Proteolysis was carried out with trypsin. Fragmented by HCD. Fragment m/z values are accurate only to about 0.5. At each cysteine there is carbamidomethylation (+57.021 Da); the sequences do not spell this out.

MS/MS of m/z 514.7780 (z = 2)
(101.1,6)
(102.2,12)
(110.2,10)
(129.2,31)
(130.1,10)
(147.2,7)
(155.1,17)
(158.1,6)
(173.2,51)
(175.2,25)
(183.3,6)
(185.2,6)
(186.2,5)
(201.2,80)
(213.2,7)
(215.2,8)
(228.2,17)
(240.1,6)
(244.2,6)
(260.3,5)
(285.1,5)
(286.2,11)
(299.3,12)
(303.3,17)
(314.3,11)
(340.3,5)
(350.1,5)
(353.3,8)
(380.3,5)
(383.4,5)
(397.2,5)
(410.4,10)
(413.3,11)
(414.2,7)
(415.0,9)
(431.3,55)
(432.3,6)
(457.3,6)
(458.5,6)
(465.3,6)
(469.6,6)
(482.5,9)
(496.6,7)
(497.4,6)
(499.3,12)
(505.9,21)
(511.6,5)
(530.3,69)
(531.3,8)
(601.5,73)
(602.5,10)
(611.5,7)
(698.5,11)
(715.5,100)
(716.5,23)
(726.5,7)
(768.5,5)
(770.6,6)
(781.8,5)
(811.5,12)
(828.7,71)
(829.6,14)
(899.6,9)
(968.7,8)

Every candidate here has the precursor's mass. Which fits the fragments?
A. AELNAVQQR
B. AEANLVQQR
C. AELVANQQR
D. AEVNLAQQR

Candidate A.

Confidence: very high, 99%
Matched peaks: y6 at 715.5, b2 at 201.2, y5 at 601.5, y7 at 828.7, y4 at 530.3, y3 at 431.3, a2 at 173.2, y1 at 175.2, y6 13C at 716.5, precursor-H2O²⁺ at 505.9, y2 at 303.3, y7 13C at 829.6, b5 at 499.3, y7-NH3 at 811.5, a3 or y2-NH3 at 286.2, b3 at 314.3, y3-H2O at 413.3, y6-NH3 or a7 at 698.5, y5 13C at 602.5, y7²⁺ at 415.0, y4 13C at 531.3, b7 at 726.5, y1-NH3 at 158.1, b2-H2O at 183.3, y3 13C at 432.3, y2-H2O at 285.1